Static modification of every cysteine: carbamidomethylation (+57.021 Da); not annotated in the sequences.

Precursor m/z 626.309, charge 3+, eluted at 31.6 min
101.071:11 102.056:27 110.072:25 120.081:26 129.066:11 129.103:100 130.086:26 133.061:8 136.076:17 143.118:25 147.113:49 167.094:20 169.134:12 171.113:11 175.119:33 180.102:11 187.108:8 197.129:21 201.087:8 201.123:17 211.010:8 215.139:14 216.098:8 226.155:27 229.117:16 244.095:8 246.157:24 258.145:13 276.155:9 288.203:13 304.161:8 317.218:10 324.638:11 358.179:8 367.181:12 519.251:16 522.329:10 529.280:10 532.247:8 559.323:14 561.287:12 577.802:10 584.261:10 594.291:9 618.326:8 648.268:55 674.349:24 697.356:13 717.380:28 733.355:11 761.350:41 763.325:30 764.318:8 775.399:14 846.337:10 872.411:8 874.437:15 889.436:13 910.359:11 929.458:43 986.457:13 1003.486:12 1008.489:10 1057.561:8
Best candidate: KGGEM(ox)EILNNTDNQGIK
Match confidence: 0.99
Close rivals: none
Modifications: oxidation on M5
Chemical formula: C76H129N23O30S
Calculated mass: 1875.8996 Da
Marked peaks:
| m/z | ion |
|---|---|
| 101.071 | Q immonium |
| 102.056 | E immonium |
| 129.103 | y1-18 |
| 130.086 | y1-17 |
| 147.113 | y1 |
| 244.095 | int. GGE |
| 317.218 | y3 |
| 324.638 | b6^2 |
| 559.323 | y5 |
| 648.268 | b6 |
| 674.349 | y6 |
| 697.356 | b7-64 |
| 733.355 | a7 |
| 761.350 | b7 |
| 775.399 | y7 |
| 872.411 | y8-17 |
| 874.437 | b8 |
| 889.436 | y8 |
| 986.457 | y9-17 |
| 1003.486 | y9 |

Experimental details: Sample from Homo sapiens. Sample conditions: material: liver tissue; method: LC-MS/MS, Q Exactive HF. Cleaved with trypsin. For these spectra the fragmentation method was HCD.